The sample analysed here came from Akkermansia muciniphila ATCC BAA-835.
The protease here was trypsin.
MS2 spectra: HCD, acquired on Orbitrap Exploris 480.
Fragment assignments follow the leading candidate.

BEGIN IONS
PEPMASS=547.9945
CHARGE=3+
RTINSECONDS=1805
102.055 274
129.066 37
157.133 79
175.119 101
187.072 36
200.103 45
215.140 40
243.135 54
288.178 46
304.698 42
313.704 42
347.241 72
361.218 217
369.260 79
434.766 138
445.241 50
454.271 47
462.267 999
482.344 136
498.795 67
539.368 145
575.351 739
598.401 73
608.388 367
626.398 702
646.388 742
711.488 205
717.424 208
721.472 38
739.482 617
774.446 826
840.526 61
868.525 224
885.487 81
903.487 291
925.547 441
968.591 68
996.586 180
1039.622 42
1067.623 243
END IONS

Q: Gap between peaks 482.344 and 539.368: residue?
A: The spacing comes out at 57.024. That corresponds to glycine (G), residue mass 57.021.

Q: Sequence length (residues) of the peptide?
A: 16 amino acid residues.

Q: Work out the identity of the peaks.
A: 462.267 is y4, 774.446 is y8, 646.388 is y6, 575.351 is y5, 626.398 is b6, 739.482 is b7, 925.547 is b9, 608.388 is b6-H2O, 903.487 is y9, 102.055 is imm E, 1067.623 is b11, 868.525 is b8, 361.218 is y3, 717.424 is y7, 711.488 is a7, 996.586 is b10, 539.368 is b5, 434.766 is b8²⁺, 482.344 is b4, 175.119 is y1, 369.260 is b3, 598.401 is a6, 968.591 is a10, 498.795 is b10²⁺, 840.526 is a8, 243.135 is int. LE, 445.241 is y4-NH3, 454.271 is b9-H2O²⁺, 288.178 is y5²⁺, 200.103 is int. GAA, 304.698 is b6-H2O²⁺, 313.704 is b6²⁺, 1039.622 is a11, 215.140 is int. IT, 721.472 is b7-H2O, 129.066 is int. GA, 187.072 is int. EG

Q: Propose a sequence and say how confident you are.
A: RVLLGSLEGAAITSVR
Probability: 0.99

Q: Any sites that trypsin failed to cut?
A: n = 1; after R1.